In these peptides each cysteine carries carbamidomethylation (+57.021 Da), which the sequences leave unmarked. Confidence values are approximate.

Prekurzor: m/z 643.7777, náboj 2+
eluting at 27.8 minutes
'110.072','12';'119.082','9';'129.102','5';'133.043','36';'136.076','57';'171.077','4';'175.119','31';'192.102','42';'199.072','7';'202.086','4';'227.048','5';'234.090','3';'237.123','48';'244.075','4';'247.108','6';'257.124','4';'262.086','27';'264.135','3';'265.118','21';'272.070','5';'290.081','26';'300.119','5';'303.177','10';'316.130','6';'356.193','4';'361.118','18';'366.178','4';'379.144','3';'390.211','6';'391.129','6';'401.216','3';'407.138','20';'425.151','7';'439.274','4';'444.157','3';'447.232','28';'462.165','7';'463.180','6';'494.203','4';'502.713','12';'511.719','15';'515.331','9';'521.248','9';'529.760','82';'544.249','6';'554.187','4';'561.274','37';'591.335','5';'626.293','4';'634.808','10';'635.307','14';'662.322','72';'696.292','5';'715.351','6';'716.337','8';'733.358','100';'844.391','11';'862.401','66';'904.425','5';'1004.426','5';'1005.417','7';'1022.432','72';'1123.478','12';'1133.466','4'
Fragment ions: C(cam) immonium 133.04, Y immonium 136.08, y1 175.12, int(TC-CO) 234.09, a2 237.12, int(TC-H2O) 244.08, b2-H2O 247.11, int(TC) 262.09, b2 265.12, int(CE-H2O) 272.07, int(CE) 290.08, y3 303.18, int(CEA) 361.12, y4 390.21, int(TCE) 391.13, b3-H2O 407.14, b3 425.15, y5 447.23, int(TCEA) 462.17, y10-H2O++ 502.71, y10++ 511.72, y6-NH3 544.25, b4 554.19, y6 561.27, y7 662.32, y8-H2O 715.35, y8-NH3 716.34, y8 733.36, y9-H2O 844.39, y9 862.40, y10-H2O 1004.43, y10 1022.43, y11 1123.48
Peptide matches:
- YTCEATNGSGAR | 0.99
Molecular formula: C50H79N17O21S
Theoretical neutral mass: 1285.5357 Da
Precursor mass error: +4.0 ppm
Matched intensity: 73%
Backbone bonds with an ion: 10 of 11
Species: Homo sapiens
Observed mass: 1285.541 Da

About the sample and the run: Organism of origin: Homo sapiens. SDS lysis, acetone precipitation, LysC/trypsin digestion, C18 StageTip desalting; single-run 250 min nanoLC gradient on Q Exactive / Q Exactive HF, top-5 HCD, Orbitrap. The sample: material: cell line; strain: KURAMOCHI. Proteins were subjected to digestion with trypsin. Method used for fragmentation: HCD.